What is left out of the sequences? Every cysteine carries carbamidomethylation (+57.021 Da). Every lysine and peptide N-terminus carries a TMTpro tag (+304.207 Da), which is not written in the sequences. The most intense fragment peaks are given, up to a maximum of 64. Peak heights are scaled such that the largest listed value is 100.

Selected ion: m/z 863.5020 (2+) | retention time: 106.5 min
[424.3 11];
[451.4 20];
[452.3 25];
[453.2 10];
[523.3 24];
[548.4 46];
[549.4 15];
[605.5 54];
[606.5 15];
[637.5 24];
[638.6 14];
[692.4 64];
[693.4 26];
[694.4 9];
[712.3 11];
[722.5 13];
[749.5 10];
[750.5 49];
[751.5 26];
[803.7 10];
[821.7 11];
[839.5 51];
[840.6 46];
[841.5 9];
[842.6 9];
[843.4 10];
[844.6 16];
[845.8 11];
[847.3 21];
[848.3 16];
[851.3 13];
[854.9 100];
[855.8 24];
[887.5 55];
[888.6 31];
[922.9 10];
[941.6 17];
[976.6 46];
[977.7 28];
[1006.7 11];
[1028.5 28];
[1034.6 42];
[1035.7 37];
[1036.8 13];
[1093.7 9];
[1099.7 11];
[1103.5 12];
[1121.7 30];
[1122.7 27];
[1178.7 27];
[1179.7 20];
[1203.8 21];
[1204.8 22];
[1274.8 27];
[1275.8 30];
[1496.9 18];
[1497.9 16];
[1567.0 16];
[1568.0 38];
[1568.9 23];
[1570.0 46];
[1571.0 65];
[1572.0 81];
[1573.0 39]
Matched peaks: y1 +K 451.4, y2 +P 548.4, y3 +G 605.5, y4 +S 692.4, y5 +F 839.5, y6 +H 976.6, y9 +GGL 1203.8, y10 +A 1274.8, b1 +F 452.3, b2 +A 523.3, b4 +GG 637.5, b5 +L 750.5, b6 +H 887.5, b7 +F 1034.6, b8 +S 1121.7, b9 +G 1178.7, b10 +P 1275.8, a1 424.3, a5 722.5, a7 1006.7, a8 1093.7, parent-18^2+ 854.9, b1 M+1 453.2, y2 M+1 549.4, y3 M+1 606.5, y4 M+1 693.4, b5 M+1 751.5, b6 M+1 888.6, y6 M+1 977.7, b8 M+1 1122.7, b9 M+1 1179.7
Best candidate: FAGGLHFSGPK (99%)
Theoretical neutral mass: 1724.9859 Da
Mass error: +2.0 ppm
Share of listed intensity explained: 57%
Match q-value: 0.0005
From protein: Neuroblast differentiation-associated protein AHNAK (AHNAK, Q09666)
Residues: 5613-5623
Species: Homo sapiens
Order not fixed by the main ion series: none

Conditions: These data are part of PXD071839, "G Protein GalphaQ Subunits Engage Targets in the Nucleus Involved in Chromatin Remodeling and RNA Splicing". Species sampled: Homo sapiens. Experimental condition: strain: HEK293A; material: cells; extract: streptavidin pulldown of biotinylated proteins; multiplexed conditions: Galphaq(Q209L)-TurboID, Galphaq(wild type)-TurboID, TurboID-CaaX control. Digest: trypsin. Acquisition details: instrument Orbitrap Fusion, fragmentation CID. Low-resolution MS/MS; allow 0.5 m/z on fragment masses.